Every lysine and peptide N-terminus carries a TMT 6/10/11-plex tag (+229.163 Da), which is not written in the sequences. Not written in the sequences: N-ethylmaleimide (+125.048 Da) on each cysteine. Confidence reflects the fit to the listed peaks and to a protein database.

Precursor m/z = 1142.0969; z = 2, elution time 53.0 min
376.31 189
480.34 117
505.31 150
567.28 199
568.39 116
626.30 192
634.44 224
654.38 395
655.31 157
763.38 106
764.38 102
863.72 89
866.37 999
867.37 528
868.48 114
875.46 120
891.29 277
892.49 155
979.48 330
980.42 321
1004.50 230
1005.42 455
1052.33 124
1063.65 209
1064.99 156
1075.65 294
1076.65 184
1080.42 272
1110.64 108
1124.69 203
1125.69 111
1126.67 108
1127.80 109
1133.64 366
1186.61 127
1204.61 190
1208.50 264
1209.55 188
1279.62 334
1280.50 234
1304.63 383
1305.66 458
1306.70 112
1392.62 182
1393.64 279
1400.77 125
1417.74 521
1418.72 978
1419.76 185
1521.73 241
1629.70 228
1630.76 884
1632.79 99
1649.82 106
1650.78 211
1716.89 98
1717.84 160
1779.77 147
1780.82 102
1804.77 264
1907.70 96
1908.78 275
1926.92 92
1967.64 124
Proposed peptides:
1. SYSSPDITQALQEEEK, 99%
Modifications: only the fixed ones; Chemical formula: C93[13C]8H161N21[15N]2O36; Calculated monoisotopic mass: 2282.1684 Da; Backbone bonds with an ion: 13 of 15; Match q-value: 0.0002; Source protein: Ubiquitin carboxyl-terminal hydrolase 8 (Usp8, Q80U87); Residues: 678-693; Protein's organism: Mus musculus; Observed mass: 2282.179 Da; Residues the ladder does not order: S1-Y2, P5-D6
Assignments: 866.37 is b6; 867.37 is b6 isotope; 1417.74 is y10; 654.38 is b4; 1304.63 is y9; 1279.62 is b10; 979.48 is b7; 1075.65 is y7; 891.29 is y5; 1080.42 is b8; 1208.50 is b9; 1280.50 is b10 isotope; 1004.50 is y6; 1629.70 is y12; 634.44 is y3; 567.28 is b3; 626.30 is a4; 376.31 is y1; 1209.55 is b9 isotope; 1076.65 is y7 isotope; 1392.62 is b11; 655.31 is b4 isotope; 892.49 is y5 isotope; 505.31 is y2; 1186.61 is y8-NH3; 1400.77 is y10-NH3; 480.34 is b2; 763.38 is y4; 1649.82 is b13; 1632.79 is b13-NH3; 1716.89 is y13; 1907.70 is b15

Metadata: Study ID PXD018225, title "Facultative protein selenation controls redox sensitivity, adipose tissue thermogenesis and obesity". The sample analysed here came from Mus musculus. The proteins had been digested by trypsin. Which instrument and fragmentation? LTQ Orbitrap Velos and CID. Expect fragment mass errors of up to 0.5 m/z.